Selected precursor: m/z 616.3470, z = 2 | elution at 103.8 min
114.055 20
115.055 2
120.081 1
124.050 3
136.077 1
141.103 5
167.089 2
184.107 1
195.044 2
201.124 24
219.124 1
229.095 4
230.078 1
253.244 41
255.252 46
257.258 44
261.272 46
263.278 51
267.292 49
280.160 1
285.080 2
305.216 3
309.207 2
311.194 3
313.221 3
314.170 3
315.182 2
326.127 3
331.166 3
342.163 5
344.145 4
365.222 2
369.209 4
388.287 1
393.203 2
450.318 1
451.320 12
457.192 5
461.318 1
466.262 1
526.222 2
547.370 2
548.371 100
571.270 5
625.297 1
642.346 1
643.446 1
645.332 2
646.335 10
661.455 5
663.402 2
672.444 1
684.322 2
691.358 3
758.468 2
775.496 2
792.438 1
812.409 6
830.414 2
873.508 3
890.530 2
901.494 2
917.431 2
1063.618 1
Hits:
1. (ac)-ADIDNLPK(tmtpro): 0.99
Modified residues: acetylation on the N-terminus and a TMTpro tag on K8
Monoisotopic mass: 1230.6781 Da
Error: +1.1 ppm
Intensity explained: 30%
Backbone bonds with an ion: 6 of 7
From protein: Nucleosome assembly protein 1-like 1 isoform X3 (Nap1l1, A0A9J7F5Z9)
Taxon: Cricetulus griseus
Precursor neutral mass: 1230.679 Da
Matched peaks: [(548.371, "y2"), (114.055, "b1"), (451.320, "y1"), (342.163, "b3"), (457.192, "b4"), (661.455, "y3"), (344.145, "DID internal"), (314.170, "a3"), (873.508, "y5-NH3"), (305.216, "intact tag"), (890.530, "y5"), (758.468, "y4-NH3"), (775.496, "y4"), (684.322, "b6"), (643.446, "y3-H2O")]

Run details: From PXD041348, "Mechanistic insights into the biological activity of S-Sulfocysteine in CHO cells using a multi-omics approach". Taxon: Cricetulus griseus. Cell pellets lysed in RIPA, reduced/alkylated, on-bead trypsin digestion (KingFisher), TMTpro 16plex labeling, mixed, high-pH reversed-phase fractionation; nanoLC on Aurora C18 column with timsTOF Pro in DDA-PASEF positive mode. Sample conditions: run type: fraction series; strain: CHO-K1 GS; material: cells; extract: tryptic peptides, high pH reversed-phase fraction; fraction: fraction 1. Cleaved with trypsin. Spectra from timsTOF Pro.